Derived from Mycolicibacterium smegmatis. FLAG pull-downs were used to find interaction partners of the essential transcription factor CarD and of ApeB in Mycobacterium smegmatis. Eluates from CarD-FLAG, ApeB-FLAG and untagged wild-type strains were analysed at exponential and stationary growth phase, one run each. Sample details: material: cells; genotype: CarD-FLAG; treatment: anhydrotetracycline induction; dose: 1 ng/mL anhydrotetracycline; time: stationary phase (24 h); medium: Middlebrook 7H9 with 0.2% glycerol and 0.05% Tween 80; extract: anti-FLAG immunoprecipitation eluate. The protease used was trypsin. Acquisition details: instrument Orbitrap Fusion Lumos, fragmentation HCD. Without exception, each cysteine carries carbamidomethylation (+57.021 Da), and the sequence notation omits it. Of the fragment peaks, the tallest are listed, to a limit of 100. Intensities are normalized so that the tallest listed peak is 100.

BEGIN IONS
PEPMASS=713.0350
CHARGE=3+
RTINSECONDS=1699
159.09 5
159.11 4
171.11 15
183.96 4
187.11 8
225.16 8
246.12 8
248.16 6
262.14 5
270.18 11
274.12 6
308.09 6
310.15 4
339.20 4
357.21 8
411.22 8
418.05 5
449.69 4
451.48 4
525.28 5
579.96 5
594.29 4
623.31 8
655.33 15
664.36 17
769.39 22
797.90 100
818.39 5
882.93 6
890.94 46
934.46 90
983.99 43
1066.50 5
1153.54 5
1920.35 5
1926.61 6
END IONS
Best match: GIVSWGSGCAQKNKPGVYTK
Confidence: 90%
Alternative assignments: nothing close
Theoretical neutral mass: 2136.0786 Da
Error: +2.1 ppm
Matched intensity: 81%
Cleavages seen: 8 of 19
Organism: Bos taurus
Neutral mass: 2136.083 Da
Specificity: one end was not made by the enzyme
Peaks accounted for: 159.09 is imm. W; 159.11 is VS-28 internal; 171.11 is b_2; 187.11 is VS internal; 246.12 is SW-28 internal; 248.16 is y_2; 270.18 is b_3; 274.12 is SW internal; 339.20 is b_4-18; 357.21 is b_4; 411.22 is y_3; 525.28 is b_5-18; 623.31 is y_17^3; 664.36 is y_6; 769.39 is y_14^2; 797.90 is y_15^2; 890.94 is y_16^2; 934.46 is y_17^2; 983.99 is y_18^2